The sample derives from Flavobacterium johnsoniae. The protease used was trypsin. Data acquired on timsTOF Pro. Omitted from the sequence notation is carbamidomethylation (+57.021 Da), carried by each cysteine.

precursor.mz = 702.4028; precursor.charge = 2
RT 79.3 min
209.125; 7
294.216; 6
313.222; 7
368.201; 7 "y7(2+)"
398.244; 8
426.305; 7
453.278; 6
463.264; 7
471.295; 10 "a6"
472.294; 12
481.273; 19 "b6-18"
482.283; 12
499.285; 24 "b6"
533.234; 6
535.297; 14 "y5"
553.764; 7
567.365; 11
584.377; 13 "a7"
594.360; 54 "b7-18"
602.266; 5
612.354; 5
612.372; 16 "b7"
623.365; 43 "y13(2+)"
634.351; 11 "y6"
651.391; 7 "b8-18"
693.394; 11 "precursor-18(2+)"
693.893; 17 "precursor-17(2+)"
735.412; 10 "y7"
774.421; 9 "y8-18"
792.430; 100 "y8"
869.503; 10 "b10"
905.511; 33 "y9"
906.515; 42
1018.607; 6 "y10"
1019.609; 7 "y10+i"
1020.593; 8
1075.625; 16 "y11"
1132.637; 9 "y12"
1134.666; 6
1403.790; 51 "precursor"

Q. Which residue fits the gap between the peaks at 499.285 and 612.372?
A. Between the peaks lies a gap of 113.087, matching leucine or isoleucine (L/I), for which the residue mass is 113.084.

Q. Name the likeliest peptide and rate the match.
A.
  GTLGGLLGTVSGMIK (0.99)

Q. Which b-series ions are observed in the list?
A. b6, b7 and b10.

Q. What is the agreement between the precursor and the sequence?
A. Computed m/z 702.4000, giving +4.0 ppm error.